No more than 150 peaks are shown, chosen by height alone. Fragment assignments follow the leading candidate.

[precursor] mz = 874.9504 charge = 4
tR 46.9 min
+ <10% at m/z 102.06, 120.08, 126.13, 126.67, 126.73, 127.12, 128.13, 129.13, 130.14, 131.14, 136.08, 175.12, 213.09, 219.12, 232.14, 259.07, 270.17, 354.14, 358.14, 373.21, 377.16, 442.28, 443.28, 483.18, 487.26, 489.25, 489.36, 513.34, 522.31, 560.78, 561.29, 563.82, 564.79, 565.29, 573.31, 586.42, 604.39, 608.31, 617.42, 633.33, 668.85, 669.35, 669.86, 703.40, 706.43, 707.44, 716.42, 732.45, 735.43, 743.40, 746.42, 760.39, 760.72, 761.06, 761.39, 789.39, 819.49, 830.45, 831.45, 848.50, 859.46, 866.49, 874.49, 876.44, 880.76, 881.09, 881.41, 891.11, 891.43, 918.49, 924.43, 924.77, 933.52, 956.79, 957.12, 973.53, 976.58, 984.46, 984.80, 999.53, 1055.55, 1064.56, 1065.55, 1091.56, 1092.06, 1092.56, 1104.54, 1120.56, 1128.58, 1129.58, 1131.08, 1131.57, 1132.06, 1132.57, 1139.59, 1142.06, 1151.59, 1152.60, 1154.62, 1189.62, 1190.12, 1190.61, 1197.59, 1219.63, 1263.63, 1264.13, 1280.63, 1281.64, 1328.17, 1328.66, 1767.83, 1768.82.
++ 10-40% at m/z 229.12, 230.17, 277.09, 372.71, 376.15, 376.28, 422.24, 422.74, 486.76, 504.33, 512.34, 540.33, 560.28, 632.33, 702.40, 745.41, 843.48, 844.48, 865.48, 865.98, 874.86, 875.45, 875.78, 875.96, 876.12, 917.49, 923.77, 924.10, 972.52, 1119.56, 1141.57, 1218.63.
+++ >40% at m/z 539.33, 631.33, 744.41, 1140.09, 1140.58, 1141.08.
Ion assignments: y1 at 175.12, y2 at 232.14, y4 at 442.28, y5 at 539.33, y5++ at 270.17, y6 at 702.40, y7 at 830.45, y8 at 917.49, y9 at 1064.56, y10 at 1151.59, y11 at 1280.63, y15 at 1767.83, y17++ at 1091.56, y18++ at 1140.09, y18+++ at 760.39, y19++ at 1189.62, b3 at 489.25, b4 at 560.28, b5 at 631.33, b6 at 744.41, b7 at 843.48, b8 at 972.52, b9 at 1119.56, b10 at 1218.63, b13++ at 865.48, y5-NH3 at 522.31, y18-H2O++ at 1131.08, y18-NH3++ at 1131.57, b9-CH4SO at 1055.55, b10-CH4SO at 1154.62, a6 at 716.42, int. VE at 229.12, int. EM(ox)-H2O at 259.07, int. EM(ox) at 277.09, int. VEM(ox)-H2O at 358.14, int. VEM(ox) at 376.15, int. PGK(tmt) at 512.34, immonium E at 102.06, immonium F at 120.08, immonium Y at 136.08, cleaved tag at 230.17, reporter at 126.13, reporter at 127.12, reporter at 128.13, reporter at 129.13, reporter at 130.14, reporter at 131.14, int. VEM(ox) iso1 at 377.16, y4 iso1 at 443.28, int. PGK(tmt) iso1 at 513.34, y5 iso1 at 540.33, b4 iso1 at 561.29, b5 iso1 at 632.33, b5 iso2 at 633.33, y6 iso1 at 703.40, b6 iso1 at 745.41, b6 iso2 at 746.42, y18+++ iso1 at 760.72, y18+++ iso2 at 761.06, y18+++ iso3 at 761.39, y7 iso1 at 831.45, b7 iso1 at 844.48, b13++ iso1 at 865.98, b13++ iso2 at 866.49, y8 iso1 at 918.49, b8 iso1 at 973.53, y9 iso1 at 1065.55, y17++ iso1 at 1092.06, y17++ iso2 at 1092.56, b9 iso1 at 1120.56, y18-NH3++ iso1 at 1132.06, y18-NH3++ iso2 at 1132.57, y18++ iso1 at 1140.58, y18++ iso2 at 1141.08, y18++ iso3 at 1141.57, y10 iso1 at 1152.60, y19++ iso1 at 1190.12, y19++ iso2 at 1190.61, b10 iso1 at 1219.63, y11 iso1 at 1281.64
Best hit: (tmt)-SGDAAIVEM(ox)VPGK(tmt)PMC(cam)VESFSQYPPLGR (prob. 99%)
Mods: a TMT 6/10/11-plex tag on the N-terminus, oxidation on M9, a TMT 6/10/11-plex tag on K13 and carbamidomethylation on C16; Calculated monoisotopic mass: 3495.7606 Da; Mass error: +3.4 ppm; Bond coverage: 20 of 27; Neutral mass: 3495.772 Da; Residues whose order the peaks leave open: S1-D3, G12-K13, P14-V17, P25-L26

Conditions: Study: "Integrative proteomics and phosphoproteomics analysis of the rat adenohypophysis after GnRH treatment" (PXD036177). The sample material stems from Rattus norvegicus. Recorded for this sample: material: adenohypophysis; multiplexed conditions: negative control and GnRH (gonadorelin) treated. Digestion was done with trypsin. Instrument: Q Exactive HF; fragmentation: HCD.